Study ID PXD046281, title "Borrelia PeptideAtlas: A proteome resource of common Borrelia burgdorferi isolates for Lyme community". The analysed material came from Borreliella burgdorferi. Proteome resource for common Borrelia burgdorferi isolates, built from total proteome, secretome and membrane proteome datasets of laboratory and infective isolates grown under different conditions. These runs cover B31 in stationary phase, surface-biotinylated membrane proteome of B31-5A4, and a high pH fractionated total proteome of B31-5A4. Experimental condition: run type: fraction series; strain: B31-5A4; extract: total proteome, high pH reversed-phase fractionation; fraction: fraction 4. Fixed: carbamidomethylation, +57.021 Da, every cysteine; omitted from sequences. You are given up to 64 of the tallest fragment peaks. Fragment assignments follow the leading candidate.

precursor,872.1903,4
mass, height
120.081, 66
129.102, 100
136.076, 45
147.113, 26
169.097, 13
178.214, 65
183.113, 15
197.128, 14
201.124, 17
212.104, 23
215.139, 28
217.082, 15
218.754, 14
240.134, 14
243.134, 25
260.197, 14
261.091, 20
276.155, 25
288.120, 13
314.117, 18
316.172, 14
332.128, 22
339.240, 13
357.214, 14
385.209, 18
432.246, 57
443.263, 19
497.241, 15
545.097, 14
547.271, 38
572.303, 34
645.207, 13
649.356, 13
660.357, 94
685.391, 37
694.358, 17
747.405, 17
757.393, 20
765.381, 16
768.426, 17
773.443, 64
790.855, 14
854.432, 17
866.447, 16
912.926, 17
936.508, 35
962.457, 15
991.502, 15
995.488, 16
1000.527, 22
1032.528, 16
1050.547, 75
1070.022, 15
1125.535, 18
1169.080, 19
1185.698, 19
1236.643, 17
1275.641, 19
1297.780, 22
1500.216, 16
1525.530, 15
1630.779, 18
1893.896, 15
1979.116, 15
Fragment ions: nothing assigned
Best candidate: unassigned
Neutral mass: 3484.732 Da